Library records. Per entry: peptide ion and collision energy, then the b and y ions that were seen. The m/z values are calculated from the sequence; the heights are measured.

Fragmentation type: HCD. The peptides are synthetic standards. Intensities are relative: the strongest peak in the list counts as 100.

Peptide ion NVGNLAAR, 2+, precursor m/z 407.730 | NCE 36
  175.12 [32] [y1]
  214.12 [10] [b2]
  246.16 [9] [y2]
  271.14 [3] [b3]
  301.17 [1] [y6^2]
  317.19 [14] [y3]
  430.28 [9] [y4]
  544.32 [12] [y5]
  569.30 [7] [b6]
  601.34 [100] [y6]
  700.41 [3] [y7]

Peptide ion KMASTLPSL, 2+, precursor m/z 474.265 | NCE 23
  132.10 [15] [y1]
  219.13 [6] [y2]
  260.14 [1] [b2]
  316.19 [84] [y3]
  316.68 [1] [b6^2]
  331.18 [2] [b3]
  365.20 [5] [b7^2]
  408.72 [4] [b8^2]
  418.21 [2] [b4]
  429.27 [3] [y4]
  519.26 [5] [b5]
  632.34 [100] [b6]
  688.39 [1] [y7]
  729.40 [3] [b7]
  816.43 [22] [b8]

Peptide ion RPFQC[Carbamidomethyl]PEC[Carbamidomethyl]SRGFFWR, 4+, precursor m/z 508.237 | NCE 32
  175.12 [7] [y1]
  254.16 [24] [b2]
  265.15 [5] [b4^2]
  345.16 [5] [b5^2]
  361.20 [1] [y2]
  401.23 [13] [b3]
  447.88 [12] [y10^3]
  478.25 [3] [y7^2]
  501.22 [1] [y11^3]
  529.29 [29] [b4]
  558.26 [20] [y8^2]
  622.79 [14] [y9^2]
  655.34 [2] [y4]
  671.31 [100] [y10^2]
  689.32 [6] [b5]
  712.36 [3] [y5]
  751.33 [16] [y11^2]

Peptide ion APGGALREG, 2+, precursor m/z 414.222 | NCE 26
  169.10 [6] [b2]
  205.08 [1] [y2]
  226.12 [1] [b3]
  273.16 [1] [y5^2]
  283.14 [2] [b4]
  330.18 [1] [y7^2]
  354.18 [1] [b5]
  361.18 [1] [y3]
  376.71 [1] [b8^2]
  378.70 [100] [y8^2]
  467.26 [1] [b6]
  474.27 [3] [y4]
  545.30 [3] [y5]
  602.33 [8] [y6]
  659.35 [51] [y7]
  756.40 [6] [y8]

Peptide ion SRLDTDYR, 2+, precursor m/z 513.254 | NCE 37
  175.12 [14] [y1]
  244.14 [4] [b2]
  338.18 [100] [y2]
  357.22 [1] [b3]
  453.21 [1] [y3]
  472.25 [16] [b4]
  554.26 [9] [y4]
  573.30 [4] [b5]
  669.28 [8] [y5]
  688.33 [67] [b6]
  782.37 [11] [y6]
  851.39 [3] [b7]

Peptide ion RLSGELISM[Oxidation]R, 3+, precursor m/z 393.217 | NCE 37
  175.12 [33] [y1]
  179.12 [1] [b3^2]
  205.10 [2] [y3^2]
  270.19 [4] [b2]
  322.15 [2] [y2]
  357.22 [5] [b3]
  385.23 [5] [b7^2]
  409.19 [39] [y3]
  414.25 [22] [b4]
  522.27 [13] [y4]
  543.29 [100] [b5]
  635.35 [1] [y5]
  656.37 [18] [b6]
  769.46 [2] [b7]

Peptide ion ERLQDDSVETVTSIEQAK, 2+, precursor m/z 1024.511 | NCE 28
  147.11 [17] [y1]
  218.15 [37] [y2]
  346.21 [57] [y3]
  475.25 [64] [y4]
  588.34 [12] [y5]
  642.32 [64] [b5]
  675.37 [30] [y6]
  757.35 [100] [b6]
  776.41 [69] [y7]
  851.91 [11] [b15^2]
  915.94 [11] [b16^2]
  943.45 [31] [b8]
  951.46 [38] [b17^2]
  959.99 [52] [y17^2]
  976.53 [26] [y9]
  1072.49 [45] [b9]
  1173.54 [10] [b10]
  1272.61 [50] [b11]
  1291.67 [62] [y12]
  1373.65 [31] [b12]
  1406.70 [38] [y13]
  1460.69 [11] [b13]
  1702.81 [14] [b15]